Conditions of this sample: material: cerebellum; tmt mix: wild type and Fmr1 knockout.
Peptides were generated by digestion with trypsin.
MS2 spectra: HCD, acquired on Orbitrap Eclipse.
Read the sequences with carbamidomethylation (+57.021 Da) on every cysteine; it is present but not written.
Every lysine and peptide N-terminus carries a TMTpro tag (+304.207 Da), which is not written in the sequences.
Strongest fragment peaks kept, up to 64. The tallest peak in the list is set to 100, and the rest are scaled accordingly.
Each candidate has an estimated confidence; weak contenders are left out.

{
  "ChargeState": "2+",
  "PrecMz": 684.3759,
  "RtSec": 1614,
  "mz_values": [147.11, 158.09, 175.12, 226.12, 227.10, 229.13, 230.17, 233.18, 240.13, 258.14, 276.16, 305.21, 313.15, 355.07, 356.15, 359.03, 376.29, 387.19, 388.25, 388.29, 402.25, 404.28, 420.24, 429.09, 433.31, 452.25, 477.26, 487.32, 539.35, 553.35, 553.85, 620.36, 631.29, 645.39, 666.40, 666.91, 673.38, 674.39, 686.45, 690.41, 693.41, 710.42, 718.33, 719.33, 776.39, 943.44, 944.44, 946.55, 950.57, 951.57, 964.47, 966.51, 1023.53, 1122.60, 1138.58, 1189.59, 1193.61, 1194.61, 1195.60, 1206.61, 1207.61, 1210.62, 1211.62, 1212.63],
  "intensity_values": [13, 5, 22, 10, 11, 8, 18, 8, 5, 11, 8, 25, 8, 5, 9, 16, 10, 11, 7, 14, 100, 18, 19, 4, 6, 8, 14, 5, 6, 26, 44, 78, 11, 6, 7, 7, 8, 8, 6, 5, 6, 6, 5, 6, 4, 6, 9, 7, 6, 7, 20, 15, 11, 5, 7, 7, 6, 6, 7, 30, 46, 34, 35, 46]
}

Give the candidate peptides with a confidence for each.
{"VSTTTGDGVAR": "99%"}

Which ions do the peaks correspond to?
158.09 is y1-NH3; 175.12 is y1; 229.13 is y2-NH3; 305.21 is tag ion; 376.29 is a1; 402.25 is y4; 404.28 is b1; 693.41 is b4; 776.39 is y8; 964.47 is y10; 966.51 is b7; 1023.53 is b8; 1122.60 is b9

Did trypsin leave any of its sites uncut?
No.